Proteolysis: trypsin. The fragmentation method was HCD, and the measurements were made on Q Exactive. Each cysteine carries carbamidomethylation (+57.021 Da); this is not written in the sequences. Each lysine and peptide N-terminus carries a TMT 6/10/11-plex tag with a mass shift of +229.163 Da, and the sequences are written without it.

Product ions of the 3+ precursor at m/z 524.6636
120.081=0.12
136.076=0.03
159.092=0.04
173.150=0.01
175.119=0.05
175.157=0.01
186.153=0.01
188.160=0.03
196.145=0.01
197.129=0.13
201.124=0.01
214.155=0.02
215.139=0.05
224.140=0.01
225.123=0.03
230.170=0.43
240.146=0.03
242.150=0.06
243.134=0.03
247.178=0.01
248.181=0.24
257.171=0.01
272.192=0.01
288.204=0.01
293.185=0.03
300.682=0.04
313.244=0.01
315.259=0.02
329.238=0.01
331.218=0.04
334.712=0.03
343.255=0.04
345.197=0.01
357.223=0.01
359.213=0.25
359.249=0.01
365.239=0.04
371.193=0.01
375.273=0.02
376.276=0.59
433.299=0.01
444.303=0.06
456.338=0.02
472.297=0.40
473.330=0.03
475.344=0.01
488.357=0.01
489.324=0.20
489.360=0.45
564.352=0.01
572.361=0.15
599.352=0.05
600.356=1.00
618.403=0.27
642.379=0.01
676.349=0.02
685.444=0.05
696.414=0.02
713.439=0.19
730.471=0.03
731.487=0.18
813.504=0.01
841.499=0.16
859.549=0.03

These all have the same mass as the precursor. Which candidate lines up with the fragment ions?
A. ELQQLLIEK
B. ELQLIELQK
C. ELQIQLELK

C, ELQIQLELK. Matched b and y ions by option: 7 for A, 6 for B and 10 for C.

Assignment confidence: 99%
Fragment assignments: 600.356 -> b3 | 376.276 -> y1 | 489.360 -> y2 | 230.170 -> intact tag | 472.297 -> b2 | 618.403 -> y3 | 359.213 -> b1 | 713.439 -> b4 | 731.487 -> y4 | 841.499 -> b5 | 572.361 -> a3 | 242.150 -> int LQ | 444.303 -> a2 | 215.139 -> int LE-28 | 685.444 -> a4 | 331.218 -> a1 | 225.123 -> int LE-18 | 243.134 -> int LE | 859.549 -> y5 | 214.155 -> int LQ-28 | 696.414 -> b4-17 | 359.249 -> y1-17 | 813.504 -> a5 | 371.193 -> int QLE